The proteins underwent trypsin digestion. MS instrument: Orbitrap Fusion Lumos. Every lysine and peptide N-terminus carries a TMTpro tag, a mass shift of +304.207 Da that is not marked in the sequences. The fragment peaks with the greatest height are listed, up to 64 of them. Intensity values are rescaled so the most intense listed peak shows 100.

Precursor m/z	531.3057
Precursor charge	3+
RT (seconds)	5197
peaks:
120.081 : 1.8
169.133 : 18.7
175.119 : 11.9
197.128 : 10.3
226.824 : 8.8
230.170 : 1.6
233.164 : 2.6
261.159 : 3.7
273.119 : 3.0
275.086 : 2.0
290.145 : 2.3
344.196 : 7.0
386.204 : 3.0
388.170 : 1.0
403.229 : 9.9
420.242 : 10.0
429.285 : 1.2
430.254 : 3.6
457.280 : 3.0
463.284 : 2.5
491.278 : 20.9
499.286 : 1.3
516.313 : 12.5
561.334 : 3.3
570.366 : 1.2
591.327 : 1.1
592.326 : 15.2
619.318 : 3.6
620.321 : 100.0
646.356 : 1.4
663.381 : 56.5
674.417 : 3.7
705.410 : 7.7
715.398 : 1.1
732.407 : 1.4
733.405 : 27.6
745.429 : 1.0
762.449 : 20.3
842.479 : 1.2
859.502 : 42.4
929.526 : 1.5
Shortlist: {"DAEIPVFLLDR": 0.99}
Modified residues: only the fixed ones
Molecular formula: C67[13C]7H119N15[15N]2O21
Theoretical neutral mass: 1590.8942 Da
Error: +0.7 ppm
Bonds covered: 10 of 10
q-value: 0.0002
Precursor neutral mass: 1590.895 Da
Fragment ions: 120.08 -> imm F, 169.13 -> internal PV-CO, 175.12 -> y1, 197.13 -> internal PV, 233.16 -> internal FL-CO, 261.16 -> internal FL, 273.12 -> y2-NH3, 290.15 -> y2, 344.20 -> internal PVF, 386.20 -> y3-NH3, 403.23 -> y3, 420.24 -> b1, 430.25 -> y7(2+), 457.28 -> internal IPVF, 463.28 -> a2, 491.28 -> b2, 499.29 -> y4-NH3, 516.31 -> y4, 570.37 -> internal PVFLL, 592.33 -> a3, 620.32 -> b3, 646.36 -> y5-NH3, 663.38 -> y5, 705.41 -> a4, 715.40 -> b4-H2O, 733.41 -> b4, 745.43 -> y6-NH3, 762.45 -> y6, 842.48 -> y7-NH3, 859.50 -> y7, 929.53 -> b6